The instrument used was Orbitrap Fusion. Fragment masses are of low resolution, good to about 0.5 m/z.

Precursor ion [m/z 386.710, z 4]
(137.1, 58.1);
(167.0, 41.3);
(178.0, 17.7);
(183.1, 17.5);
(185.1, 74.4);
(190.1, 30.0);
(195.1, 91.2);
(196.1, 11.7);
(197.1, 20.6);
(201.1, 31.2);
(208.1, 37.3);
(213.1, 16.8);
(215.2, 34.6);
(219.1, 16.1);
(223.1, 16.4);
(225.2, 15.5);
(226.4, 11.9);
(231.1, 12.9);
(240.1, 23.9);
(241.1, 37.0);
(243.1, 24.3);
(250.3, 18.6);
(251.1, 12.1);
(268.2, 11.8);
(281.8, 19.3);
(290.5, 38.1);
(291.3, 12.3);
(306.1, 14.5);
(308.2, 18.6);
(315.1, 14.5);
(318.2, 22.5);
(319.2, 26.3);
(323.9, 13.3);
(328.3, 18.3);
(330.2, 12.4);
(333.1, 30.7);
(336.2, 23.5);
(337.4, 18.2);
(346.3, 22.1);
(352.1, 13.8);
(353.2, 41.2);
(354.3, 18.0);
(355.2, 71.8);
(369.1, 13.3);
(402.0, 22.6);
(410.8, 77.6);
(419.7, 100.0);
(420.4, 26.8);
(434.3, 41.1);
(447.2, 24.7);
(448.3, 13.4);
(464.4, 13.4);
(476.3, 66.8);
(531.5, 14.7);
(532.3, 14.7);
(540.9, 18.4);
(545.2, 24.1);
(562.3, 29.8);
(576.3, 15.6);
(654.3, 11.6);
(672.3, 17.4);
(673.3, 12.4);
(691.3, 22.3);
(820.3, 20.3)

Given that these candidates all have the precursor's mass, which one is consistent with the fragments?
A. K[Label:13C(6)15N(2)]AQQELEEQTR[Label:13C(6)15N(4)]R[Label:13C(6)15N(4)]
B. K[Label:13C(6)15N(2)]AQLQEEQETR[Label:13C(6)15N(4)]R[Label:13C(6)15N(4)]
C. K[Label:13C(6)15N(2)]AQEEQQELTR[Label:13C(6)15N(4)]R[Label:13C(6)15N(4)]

A; K[Label:13C(6)15N(2)]AQQELEEQTR[Label:13C(6)15N(4)]R[Label:13C(6)15N(4)].

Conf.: firm, 99%
Fragment ions: 167.0 y1-18, 185.1 y1, 190.1 b2-18, 208.1 b2, 308.2 a3, 318.2 b3-18 or y7^3, 333.1 y2-18, 336.2 b3, 419.7 y6^2, 447.2 b4-17, 464.4 b4, 476.3 y7^2, 540.9 y8^2, 562.3 y4-18, 576.3 b5-17, 691.3 y5-18